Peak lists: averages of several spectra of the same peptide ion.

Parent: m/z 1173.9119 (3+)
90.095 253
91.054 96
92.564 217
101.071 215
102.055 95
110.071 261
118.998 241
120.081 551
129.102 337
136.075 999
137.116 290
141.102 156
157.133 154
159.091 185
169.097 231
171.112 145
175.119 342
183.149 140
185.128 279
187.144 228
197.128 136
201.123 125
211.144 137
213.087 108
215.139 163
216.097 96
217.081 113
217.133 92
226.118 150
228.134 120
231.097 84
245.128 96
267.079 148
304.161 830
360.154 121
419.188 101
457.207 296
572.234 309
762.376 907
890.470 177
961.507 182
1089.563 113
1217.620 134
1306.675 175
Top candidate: ALYCTENNPPFDN(+0.98)GLLNAQLLQQAKPFVDER
Confidence: toss-up, 50%
Other possibilities: ALYCTEN(+0.98)NPPFDNGLLNAQLLQQAKPFVDER [long shot, 15%]; ALYCTENN(+0.98)PPFDNGLLNAQLLQQAKPFVDER [long shot, 10%]; ALYCTENNPPFDNGLLN(+0.98)AQLLQQAKPFVDER [long shot, 10%]
Protein match: Glutamate synthase [NADPH] large chain (gltB, P09831)
Position in protein: 1198-1228
Annotation (top candidate): {"175.119": "y1", "304.161": "y2", "419.188": "y3", "762.376": "y6", "890.470": "y7", "961.507": "y8", "1089.563": "y9", "1217.620": "y10", "185.128": "b2", "157.133": "a2", "171.112": "internal GL", "213.087": "internal TE-H2O", "217.133": "internal PF-CO", "228.134": "internal LN", "231.097": "internal TE", "245.128": "internal PF", "267.079": "internal YC", "360.154": "internal PFD", "457.207": "internal PPFD", "572.234": "internal PPFDN(+0.98)", "101.071": "imm. Q", "102.055": "imm. E", "120.081": "imm. F", "136.075": "imm. Y"}

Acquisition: Material from Escherichia coli was analysed. The peptide ions were fragmented by HCD.